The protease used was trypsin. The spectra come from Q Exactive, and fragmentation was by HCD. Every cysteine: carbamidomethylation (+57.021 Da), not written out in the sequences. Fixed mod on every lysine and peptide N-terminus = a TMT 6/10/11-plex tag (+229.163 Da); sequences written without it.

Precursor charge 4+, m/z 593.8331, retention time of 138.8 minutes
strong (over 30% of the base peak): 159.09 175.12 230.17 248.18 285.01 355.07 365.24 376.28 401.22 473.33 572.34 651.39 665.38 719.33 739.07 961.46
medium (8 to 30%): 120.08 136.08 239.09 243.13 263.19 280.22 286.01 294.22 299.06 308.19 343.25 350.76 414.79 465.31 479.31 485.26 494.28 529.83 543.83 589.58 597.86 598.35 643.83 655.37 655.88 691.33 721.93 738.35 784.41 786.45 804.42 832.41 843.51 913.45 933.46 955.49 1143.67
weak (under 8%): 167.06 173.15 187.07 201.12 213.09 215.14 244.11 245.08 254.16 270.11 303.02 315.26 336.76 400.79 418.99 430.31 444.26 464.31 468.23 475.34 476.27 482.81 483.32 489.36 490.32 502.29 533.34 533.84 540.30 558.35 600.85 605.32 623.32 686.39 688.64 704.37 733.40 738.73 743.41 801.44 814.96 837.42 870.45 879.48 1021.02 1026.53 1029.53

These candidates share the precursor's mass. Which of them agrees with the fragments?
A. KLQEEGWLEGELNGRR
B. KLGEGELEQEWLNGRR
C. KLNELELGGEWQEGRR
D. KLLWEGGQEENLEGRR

Best fit: A
b and y ions matched: 18 for A, 11 for B, 4 for C and 5 for D.

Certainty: 0.99
Peak annotations:
175.12 y1
502.29 y4
308.19 y5++
801.44 y7
401.22 y7++
643.83 y11++
294.22 b1++
350.76 b2++
414.79 b3++
479.31 b4++
543.83 b5++
1143.67 b6
572.34 b6++
665.38 b7++
721.93 b8++
786.45 b9++
814.96 b10++
879.48 b11++
485.26 y4-NH3
243.13 y4-NH3++
784.41 y7-NH3
913.45 y8-NH3
1026.53 y9-NH3
589.58 precursor-NH3++++
159.09 Imm-W
230.17 tag ion